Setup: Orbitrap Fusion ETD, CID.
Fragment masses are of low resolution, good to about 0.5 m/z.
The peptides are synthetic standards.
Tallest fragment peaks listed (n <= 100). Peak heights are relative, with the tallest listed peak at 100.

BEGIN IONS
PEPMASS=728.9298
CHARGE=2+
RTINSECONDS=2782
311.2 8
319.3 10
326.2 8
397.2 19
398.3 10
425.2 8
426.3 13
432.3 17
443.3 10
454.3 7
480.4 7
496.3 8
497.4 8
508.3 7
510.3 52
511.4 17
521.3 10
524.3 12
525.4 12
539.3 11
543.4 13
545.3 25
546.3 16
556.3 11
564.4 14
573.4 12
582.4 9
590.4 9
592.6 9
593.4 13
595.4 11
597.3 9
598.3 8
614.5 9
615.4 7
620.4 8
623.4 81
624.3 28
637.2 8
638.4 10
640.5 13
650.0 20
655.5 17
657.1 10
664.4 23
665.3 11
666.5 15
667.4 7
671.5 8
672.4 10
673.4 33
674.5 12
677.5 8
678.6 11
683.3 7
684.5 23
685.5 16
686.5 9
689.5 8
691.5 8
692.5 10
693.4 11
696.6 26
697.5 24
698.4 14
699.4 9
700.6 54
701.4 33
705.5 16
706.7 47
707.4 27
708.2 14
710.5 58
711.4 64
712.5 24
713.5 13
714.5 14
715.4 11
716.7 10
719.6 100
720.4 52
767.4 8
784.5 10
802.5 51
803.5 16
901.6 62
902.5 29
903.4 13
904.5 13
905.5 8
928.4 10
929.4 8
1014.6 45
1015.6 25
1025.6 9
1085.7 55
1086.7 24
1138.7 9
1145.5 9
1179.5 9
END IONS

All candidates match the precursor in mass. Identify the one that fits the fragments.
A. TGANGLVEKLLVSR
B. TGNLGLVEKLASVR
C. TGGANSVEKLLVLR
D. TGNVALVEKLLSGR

Answer: D
Per candidate, the matched b and y ions number 5 for A, 14 for B, 3 for C and 18 for D.

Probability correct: 99%
Labelled peaks:
mz,ion
319.3,y3
425.2,b5-H2O
426.3,b5-NH3
432.3,y4
443.3,b5
539.3,b6-NH3
543.4,y10²⁺
545.3,y5
556.3,b6
637.2,b7-H2O
650.0,y12²⁺
655.5,b7 or y6-H2O
673.4,y6
674.5,y6+i
678.6,y13²⁺
719.6,p-H2O²⁺
767.4,b8-NH3
784.5,b8 or y7-H2O
802.5,y7
803.5,y7+i
901.6,y8
902.5,y8+i
1014.6,y9
1015.6,y9+i
1025.6,b10
1085.7,y10
1086.7,y10+i
1138.7,b11